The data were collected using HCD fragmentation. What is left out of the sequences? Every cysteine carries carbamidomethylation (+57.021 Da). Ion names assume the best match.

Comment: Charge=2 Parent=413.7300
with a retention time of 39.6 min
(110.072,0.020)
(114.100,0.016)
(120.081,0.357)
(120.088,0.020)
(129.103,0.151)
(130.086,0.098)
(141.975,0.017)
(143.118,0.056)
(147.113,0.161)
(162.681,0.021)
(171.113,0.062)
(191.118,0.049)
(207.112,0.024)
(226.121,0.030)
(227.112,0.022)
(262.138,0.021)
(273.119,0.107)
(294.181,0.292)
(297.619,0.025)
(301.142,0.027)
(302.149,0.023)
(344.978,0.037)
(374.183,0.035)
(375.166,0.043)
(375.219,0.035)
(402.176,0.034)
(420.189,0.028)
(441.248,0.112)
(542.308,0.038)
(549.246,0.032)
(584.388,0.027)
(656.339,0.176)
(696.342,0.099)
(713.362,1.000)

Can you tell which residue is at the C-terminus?
K (lysine).

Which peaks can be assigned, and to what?
713.362 is y6+ | 120.081 is imm. F | 294.181 is y2+ | 656.339 is y5+ | 147.113 is y1+ | 129.103 is y1-H2O+ | 441.248 is y3+ | 273.119 is int. GNT | 696.342 is y6-NH3+ | 130.086 is y1-NH3+ | 171.113 is b2+ | 143.118 is a2+ | 420.189 is int. GNTF

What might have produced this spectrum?
IGNTFFK
Reliability: 90%

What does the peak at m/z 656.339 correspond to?
m/z 656.339 is labelled y5+, which refers to the last 5 residues (NTFFK), charge 1+.

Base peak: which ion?
Peak m/z 713.362 -> y6+: the last 6 residues (GNTFFK), charge 1+.